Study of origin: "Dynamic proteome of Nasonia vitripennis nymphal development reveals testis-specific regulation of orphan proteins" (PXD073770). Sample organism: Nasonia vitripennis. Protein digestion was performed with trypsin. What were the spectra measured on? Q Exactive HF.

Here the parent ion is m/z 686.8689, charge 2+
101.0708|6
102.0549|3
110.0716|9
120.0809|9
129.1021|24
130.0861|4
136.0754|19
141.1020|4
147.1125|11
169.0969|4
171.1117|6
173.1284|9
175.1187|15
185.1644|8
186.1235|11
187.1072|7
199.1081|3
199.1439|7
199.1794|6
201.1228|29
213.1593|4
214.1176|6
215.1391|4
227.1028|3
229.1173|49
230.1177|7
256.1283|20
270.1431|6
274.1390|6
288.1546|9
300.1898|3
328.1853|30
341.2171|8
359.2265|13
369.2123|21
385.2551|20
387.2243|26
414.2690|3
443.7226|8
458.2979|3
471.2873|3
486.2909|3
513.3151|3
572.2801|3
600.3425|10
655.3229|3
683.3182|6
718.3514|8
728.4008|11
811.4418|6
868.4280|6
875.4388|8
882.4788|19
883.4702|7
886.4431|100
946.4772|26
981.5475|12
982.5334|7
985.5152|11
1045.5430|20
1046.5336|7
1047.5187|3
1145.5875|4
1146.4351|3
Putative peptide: DLVVAM(ox)QSQPLR
Conf.: firm, 99%
Chemical formula: C58H101N17O19S | Calculated mass: 1371.7180 Da | Share of listed intensity explained: 37% | Cleavages seen: 9 of 11 | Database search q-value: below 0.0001
Annotated peaks:
- immonium Q, 101.0708
- y1+, 175.1187
- a2+, 201.1228
- b2+, 229.1173
- a3+, 300.1898
- b3+, 328.1853
- y3+, 385.2551
- y4+, 513.3151
- y5+, 600.3425
- y6+, 728.4008
- y7-CH4SO+, 811.4418
- y7+, 875.4388
- y8-CH4SO+, 882.4788
- y8+, 946.4772
- y9-CH4SO+, 981.5475
- y9+, 1045.5430